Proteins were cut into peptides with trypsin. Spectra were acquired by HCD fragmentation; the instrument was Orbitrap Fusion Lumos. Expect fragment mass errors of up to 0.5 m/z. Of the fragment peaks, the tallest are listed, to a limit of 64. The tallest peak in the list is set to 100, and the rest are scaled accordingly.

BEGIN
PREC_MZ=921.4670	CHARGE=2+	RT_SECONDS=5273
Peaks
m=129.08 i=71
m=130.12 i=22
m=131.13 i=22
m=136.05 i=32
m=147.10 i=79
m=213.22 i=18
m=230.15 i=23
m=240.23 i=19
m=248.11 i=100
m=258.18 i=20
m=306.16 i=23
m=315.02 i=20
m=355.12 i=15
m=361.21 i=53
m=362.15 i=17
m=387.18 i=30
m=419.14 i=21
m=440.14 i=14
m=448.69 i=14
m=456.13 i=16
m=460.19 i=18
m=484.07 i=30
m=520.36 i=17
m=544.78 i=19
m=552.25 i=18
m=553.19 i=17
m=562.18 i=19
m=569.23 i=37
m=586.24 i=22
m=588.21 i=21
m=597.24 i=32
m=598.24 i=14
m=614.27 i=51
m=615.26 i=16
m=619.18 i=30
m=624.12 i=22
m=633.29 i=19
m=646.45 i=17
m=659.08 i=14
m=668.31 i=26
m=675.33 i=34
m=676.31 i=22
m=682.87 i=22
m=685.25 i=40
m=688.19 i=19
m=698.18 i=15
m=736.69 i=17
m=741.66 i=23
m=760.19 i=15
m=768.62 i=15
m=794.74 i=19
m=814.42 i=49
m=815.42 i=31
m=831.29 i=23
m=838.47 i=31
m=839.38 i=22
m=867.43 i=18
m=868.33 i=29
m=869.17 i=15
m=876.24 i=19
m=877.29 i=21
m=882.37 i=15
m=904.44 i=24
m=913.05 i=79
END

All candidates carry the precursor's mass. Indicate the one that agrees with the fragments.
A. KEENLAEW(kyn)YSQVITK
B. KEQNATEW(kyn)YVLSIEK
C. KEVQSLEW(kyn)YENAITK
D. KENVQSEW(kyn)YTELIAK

A
Matched ions (b and y): 13 for A, 4 for B, 9 for C and 4 for D.

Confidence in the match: 0.90
Annotation:
* 129.08 = y1-H2O
* 136.05 = Imm-Y
* 147.10 = y1
* 230.15 = a2 or y2-H2O
* 248.11 = y2
* 258.18 = b2
* 361.21 = y3
* 362.15 = y3 iso1
* 387.18 = b3
* 460.19 = y4
* 484.07 = b4-NH3
* 586.24 = a5
* 588.21 = y5
* 597.24 = b5-NH3
* 598.24 = b5-NH3 iso1
* 614.27 = b5
* 615.26 = b5 iso1
* 668.31 = b6-NH3
* 675.33 = y6
* 685.25 = b6
* 814.42 = b7
* 815.42 = b7 iso1
* 838.47 = y7